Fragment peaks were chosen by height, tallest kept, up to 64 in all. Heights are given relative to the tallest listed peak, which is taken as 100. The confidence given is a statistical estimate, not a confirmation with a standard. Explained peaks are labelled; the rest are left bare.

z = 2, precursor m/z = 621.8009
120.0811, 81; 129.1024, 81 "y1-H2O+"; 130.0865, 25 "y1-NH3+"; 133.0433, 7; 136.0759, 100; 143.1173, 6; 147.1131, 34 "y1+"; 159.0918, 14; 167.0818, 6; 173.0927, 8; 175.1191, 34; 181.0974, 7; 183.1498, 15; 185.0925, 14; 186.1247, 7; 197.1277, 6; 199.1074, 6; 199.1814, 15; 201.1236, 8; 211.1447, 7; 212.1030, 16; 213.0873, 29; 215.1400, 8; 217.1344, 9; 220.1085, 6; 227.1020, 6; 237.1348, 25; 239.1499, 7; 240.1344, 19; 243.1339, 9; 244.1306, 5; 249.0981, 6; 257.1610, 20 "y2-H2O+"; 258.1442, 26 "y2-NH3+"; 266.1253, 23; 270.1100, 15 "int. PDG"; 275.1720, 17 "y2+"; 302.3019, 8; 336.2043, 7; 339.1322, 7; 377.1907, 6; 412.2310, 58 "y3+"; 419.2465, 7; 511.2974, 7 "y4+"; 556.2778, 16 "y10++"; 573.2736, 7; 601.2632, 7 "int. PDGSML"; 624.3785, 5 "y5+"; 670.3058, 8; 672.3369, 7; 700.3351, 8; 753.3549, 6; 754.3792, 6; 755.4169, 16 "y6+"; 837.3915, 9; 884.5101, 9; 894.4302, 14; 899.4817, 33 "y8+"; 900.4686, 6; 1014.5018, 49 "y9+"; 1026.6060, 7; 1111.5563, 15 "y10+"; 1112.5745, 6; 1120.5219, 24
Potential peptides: {"MPDGSMLVHQK": 0.99}
Modifications: none; Formula: C52H87N15O16S2; Precursor mass error: -1.9 ppm; Explained intensity: 39%; Measured neutral mass: 1241.587 Da

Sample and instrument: The sample originates from Mus musculus. A mouse model of hormone-induced urinary dysfunction (bladder outlet obstruction) was studied by label-free proteomics. Urine was collected from the same mice before and after 2, 4 and 8 weeks of hormone pellet treatment, and prostate tissue from treated and untreated mice was collected after 8 weeks. Recorded for this sample: material: prostate; treatment: untreated; time: 8 weeks. Enzyme used for proteolysis: trypsin. Mass spectrometer: Q Exactive. Fragmentation method: HCD.